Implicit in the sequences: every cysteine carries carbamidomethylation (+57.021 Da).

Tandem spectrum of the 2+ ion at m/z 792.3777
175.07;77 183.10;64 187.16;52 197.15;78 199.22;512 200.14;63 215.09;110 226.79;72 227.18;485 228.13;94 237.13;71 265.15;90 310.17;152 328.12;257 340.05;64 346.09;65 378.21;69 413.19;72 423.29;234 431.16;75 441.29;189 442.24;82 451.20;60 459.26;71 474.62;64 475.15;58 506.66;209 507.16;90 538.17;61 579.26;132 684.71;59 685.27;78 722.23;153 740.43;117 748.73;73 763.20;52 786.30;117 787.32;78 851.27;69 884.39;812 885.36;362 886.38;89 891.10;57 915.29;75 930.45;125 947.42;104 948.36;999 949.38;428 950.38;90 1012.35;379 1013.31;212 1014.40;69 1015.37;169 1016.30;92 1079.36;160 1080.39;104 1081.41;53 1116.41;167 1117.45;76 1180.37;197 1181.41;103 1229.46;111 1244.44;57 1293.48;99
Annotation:
175.07	y1
199.22	a2
227.18	b2
340.05	b3
413.19	a4
423.29	b4-H2O
441.29	b4
451.20	y3
506.66	y8++
538.17	y4
685.27	y5
786.30	y6
915.29	y7
1012.35	y8
1013.31	y8 isotope
1244.44	y10
Candidate peptides:
  LILTMPETM[Oxidation]SM[Oxidation]ER 0.99
Formula: C65H114N16O23S3; Calculated mass: 1582.7405 Da; Mass error: +0.2 ppm; Matched intensity: 30%; Backbone bonds with an ion: 10 of 12; From protein: Cysteine synthase (Tery_1235, Q116I9); Protein's organism: Trichodesmium erythraeum

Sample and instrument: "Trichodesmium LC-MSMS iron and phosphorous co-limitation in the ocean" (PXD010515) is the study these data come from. The biological source of the sample is Trichodesmium erythraeum IMS101. Experimental condition: strain: IMS101. Digest: trypsin. MS/MS acquired on Orbitrap Fusion. Low-resolution MS/MS; allow 0.5 m/z on fragment masses.